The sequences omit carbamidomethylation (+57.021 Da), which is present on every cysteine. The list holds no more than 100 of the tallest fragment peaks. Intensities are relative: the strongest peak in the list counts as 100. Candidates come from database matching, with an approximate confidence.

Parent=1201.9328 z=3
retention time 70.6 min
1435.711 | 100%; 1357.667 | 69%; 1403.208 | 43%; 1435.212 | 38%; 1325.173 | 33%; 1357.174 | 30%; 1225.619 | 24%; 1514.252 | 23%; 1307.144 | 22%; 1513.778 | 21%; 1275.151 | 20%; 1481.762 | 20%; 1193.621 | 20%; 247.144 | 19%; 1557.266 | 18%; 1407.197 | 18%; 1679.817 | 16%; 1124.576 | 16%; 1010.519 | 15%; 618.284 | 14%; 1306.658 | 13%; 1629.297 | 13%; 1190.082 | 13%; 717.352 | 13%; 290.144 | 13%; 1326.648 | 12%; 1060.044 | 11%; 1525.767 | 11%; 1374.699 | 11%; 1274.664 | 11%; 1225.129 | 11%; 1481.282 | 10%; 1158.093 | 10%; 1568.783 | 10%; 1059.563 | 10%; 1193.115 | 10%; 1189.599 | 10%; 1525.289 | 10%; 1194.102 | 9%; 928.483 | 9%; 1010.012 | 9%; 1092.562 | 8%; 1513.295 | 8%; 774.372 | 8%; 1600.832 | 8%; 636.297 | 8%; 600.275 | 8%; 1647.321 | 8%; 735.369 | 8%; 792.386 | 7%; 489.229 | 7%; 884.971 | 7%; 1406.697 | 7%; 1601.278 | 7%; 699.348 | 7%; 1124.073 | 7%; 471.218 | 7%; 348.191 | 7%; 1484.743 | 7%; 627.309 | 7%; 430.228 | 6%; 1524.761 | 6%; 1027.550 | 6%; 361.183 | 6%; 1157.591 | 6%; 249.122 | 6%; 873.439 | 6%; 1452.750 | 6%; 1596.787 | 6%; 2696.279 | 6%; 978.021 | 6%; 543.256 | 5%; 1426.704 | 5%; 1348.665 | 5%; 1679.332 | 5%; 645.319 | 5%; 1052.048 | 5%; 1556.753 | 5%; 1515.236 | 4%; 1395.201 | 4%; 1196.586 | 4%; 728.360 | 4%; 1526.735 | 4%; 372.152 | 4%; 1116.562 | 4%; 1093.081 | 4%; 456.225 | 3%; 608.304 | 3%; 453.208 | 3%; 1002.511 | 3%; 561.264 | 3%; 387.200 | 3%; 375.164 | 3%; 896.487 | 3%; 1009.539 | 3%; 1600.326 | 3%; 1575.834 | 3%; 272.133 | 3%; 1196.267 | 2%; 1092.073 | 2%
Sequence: VFTGSSGVGVTYAMEVYSPISGERLPVQM(ox)AIADR
Confidence: 99%
Theoretical neutral mass: 3602.7749 Da | Precursor mass error: +0.5 ppm | Intensity explained: 63% | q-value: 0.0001 | Measured neutral mass: 3602.777 Da
Peak annotations:
  290.144 y2 +DR
  361.183 y3 +A
  884.971 y16(2+)
  928.483 y17(2+) +S
  1010.012 y18(2+) +Y
  1059.563 y19(2+) +V
  1124.073 y20(2+) +E
  1189.599 y21(2+) +M
  1225.129 y22(2+) +A
  1306.658 y23(2+) +Y
  1357.174 y24(2+) +T
  1406.697 y25(2+) +V
  1435.212 y26(2+) +G
  1484.743 y27(2+) +V
  1556.753 y29(2+) +SG
  1679.332 y32(2+) +TGS
  247.144 b2 +VF
  348.191 b3 +T
  636.297 b7
  735.369 b8 +V
  792.386 b9 +G
  1357.667 b14
  272.133 y2-18
  896.487 y17-64(2+)
  978.021 y18-64(2+)
  1027.550 y19-64(2+)
  1092.073 y20-64(2+)
  1157.591 y21-64(2+)
  1193.115 y22-64(2+)
  2696.279 y24-17
  1325.173 y24-64(2+)
  1348.665 y24-17(2+)
  1374.699 y25-64(2+)
  1403.208 y26-64(2+)
  1426.704 y26-17(2+)
  1452.750 y27-64(2+)
  1647.321 y32-64(2+)
  387.200 b4-18
  561.264 b6-18
  618.284 b7-18
  717.352 b8-18
  774.372 b9-18
  873.439 b10-18
  1557.266 b30-17(2+)
  608.304 a7
  1196.267 parent-17(3+)
  543.256 PVQM(ox)A internal
  1010.519 y18(2+) 13C
  1124.576 y20(2+) 13C
  1158.093 y21-64(2+) 13C
  1193.621 y22-64(2+) 13C
  1407.197 y25(2+) 13C
  1435.711 y26(2+) 13C

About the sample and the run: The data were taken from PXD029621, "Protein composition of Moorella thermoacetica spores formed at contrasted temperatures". The sample was sourced from Moorella thermoacetica ATCC 39073. Experimental condition: strain: ATCC 39073; material: spores; treatment: sporulation at 55 °C; medium: meat liver agar; extract: total spore protein extract. Protease used: trypsin. The fragmentation method was HCD, and the measurements were made on Exactive Plus.